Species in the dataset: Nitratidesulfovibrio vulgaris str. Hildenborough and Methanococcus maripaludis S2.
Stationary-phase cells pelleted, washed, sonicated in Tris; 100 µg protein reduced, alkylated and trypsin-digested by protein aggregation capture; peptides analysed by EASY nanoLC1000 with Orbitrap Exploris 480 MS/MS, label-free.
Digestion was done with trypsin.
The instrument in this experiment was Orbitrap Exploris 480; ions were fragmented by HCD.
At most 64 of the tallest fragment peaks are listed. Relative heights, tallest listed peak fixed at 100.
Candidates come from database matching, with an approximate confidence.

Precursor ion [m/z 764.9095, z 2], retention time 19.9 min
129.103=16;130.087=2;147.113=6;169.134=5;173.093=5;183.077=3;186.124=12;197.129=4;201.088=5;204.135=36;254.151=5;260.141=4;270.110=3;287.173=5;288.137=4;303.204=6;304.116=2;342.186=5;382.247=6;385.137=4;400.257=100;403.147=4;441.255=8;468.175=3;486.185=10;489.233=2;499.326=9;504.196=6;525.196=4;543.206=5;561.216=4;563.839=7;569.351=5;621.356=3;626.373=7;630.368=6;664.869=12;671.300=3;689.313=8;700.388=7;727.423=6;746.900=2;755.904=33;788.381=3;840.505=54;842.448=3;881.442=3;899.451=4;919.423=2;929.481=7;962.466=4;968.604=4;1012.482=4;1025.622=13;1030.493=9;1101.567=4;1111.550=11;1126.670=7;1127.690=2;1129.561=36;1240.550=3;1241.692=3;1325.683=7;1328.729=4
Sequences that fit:
1. EASDTGKPIMVPVGK 99%
Mods: none | Mass error: +5.1 ppm | Matched intensity: 90% | Bond coverage: 13 of 14 | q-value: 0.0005 | Organism: Nitratidesulfovibrio vulgaris | Order not fixed by the main ion series: P8-I9
Peak annotations: 129.103 = y1-H2O, 130.087 = y1-NH3, 147.113 = y1, 169.134 = internal VP-CO, 173.093 = a2, 183.077 = b2-H2O, 186.124 = y2-H2O, 197.129 = internal VP, 201.088 = b2, 204.135 = y2, 254.151 = internal PVG, 270.110 = b3-H2O, 287.173 = internal TGK, 303.204 = y3, 304.116 = internal SDT, 342.186 = internal PIM, 382.247 = y4-H2O, 385.137 = b4-H2O, 400.257 = y4, 403.147 = b4, 441.255 = internal PIMV, 486.185 = b5-H2O, 499.326 = y5, 504.196 = b5, 543.206 = b6-H2O, 561.216 = b6, 563.839 = y11^2, 621.356 = y12^2, 630.368 = y6, 664.869 = y13^2, 671.300 = b7-H2O, 689.313 = b7, 700.388 = y14^2, 755.904 = precursor-H2O^2, 840.505 = y8, 881.442 = b9-H2O, 899.451 = b9, 968.604 = y9, 1012.482 = b10-H2O, 1025.622 = y10, 1030.493 = b10, 1101.567 = a11, 1111.550 = b11-H2O, 1126.670 = y11, 1129.561 = b11, 1241.692 = y12, 1325.683 = b13, 1328.729 = y13